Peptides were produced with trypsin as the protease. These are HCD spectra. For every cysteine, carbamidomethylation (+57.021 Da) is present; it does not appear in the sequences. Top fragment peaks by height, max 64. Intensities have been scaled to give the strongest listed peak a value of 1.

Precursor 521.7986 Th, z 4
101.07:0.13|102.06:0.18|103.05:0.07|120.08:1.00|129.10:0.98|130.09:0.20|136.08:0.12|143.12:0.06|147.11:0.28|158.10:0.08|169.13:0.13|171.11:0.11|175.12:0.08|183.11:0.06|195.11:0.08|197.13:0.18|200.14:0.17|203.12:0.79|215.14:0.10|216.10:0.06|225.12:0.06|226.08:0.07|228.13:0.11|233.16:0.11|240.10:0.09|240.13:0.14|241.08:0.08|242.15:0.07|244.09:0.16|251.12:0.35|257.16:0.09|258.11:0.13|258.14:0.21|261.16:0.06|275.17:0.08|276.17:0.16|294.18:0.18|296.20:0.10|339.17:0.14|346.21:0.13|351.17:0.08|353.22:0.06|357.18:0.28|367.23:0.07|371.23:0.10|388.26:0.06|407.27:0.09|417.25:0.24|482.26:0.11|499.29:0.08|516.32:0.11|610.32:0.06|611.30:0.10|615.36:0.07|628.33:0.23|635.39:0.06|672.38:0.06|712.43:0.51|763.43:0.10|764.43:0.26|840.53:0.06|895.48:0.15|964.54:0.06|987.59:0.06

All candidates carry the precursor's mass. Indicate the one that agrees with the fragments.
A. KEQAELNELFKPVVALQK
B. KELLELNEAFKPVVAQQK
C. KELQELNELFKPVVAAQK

C, i.e. KELQELNELFKPVVAAQK.

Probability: 0.99
Interpreted peaks: [(147.11, "y1"), (275.17, "y2"), (346.21, "y3"), (417.25, "y4"), (516.32, "y5"), (712.43, "y7"), (840.53, "y8"), (987.59, "y9"), (615.36, "y11++"), (672.38, "y12++"), (258.14, "b2"), (371.23, "b3"), (499.29, "b4"), (628.33, "b5"), (129.10, "y1-H2O"), (130.09, "y1-NH3"), (257.16, "y2-H2O"), (240.13, "b2-H2O"), (353.22, "b3-H2O"), (482.26, "b4-NH3"), (610.32, "b5-H2O"), (611.30, "b5-NH3"), (242.15, "internal-VAA"), (296.20, "internal-PVV"), (339.17, "internal-ELN-H2O"), (357.18, "internal-ELN"), (367.23, "internal-PVVA"), (101.07, "immonium Q"), (102.06, "immonium E"), (120.08, "immonium F")]